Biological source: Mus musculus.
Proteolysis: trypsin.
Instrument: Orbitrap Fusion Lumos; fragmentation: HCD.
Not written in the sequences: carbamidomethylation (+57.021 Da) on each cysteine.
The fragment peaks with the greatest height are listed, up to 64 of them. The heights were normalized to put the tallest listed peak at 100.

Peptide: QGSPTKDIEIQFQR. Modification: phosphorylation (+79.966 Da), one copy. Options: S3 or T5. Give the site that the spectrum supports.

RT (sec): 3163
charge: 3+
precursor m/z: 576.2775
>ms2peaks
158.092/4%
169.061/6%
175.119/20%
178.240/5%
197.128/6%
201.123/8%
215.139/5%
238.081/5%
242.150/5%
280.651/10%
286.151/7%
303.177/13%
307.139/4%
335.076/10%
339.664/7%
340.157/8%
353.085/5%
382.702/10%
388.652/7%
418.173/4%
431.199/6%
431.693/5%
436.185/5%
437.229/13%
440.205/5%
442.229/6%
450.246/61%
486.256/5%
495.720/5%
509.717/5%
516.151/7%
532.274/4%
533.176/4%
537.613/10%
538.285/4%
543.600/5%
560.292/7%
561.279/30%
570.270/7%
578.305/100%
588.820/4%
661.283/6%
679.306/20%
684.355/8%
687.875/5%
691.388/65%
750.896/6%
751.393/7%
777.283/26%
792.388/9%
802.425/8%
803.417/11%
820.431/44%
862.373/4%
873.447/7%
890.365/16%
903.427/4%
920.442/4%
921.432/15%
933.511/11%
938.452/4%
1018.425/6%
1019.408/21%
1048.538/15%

Answer: S3 (QGS[Phospho]PTKDIEIQFQR). b3 at 353.085 and y11++ at 687.875: consistent with S3, not with T5.

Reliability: high, 99%
Annotation: a2 (158.092) | b2-NH3 (169.061) | y1 (175.119) | int. IQ (242.150) | y2-NH3 (286.151) | y2 (303.177) | b3-H2O (335.076) | b3 (353.085) | b7-H2O++ (388.652) | int. PTKD (442.229) | y3 (450.246) | int. KDIE (486.256) | b9-H2O++ (509.717) | b5-H2O (533.176) | y4-H2O (560.292) | y4-NH3 (561.279) | p-H2O+++ (570.270) | y4 (578.305) | y9++ (588.820) | int. PTKDIE (684.355) | y11++ (687.875) | y5 (691.388) | y13-H3PO4++ (750.896) | y13-H3PO4++ M+1 (751.393) | b7-NH3 (777.283) | y6-H2O (802.425) | y6 (820.431) | b8-NH3 (890.365) | y7 (933.511) | b9-H3PO4 (938.452) | b9-H2O (1018.425) | b9-NH3 (1019.408) | y8 (1048.538)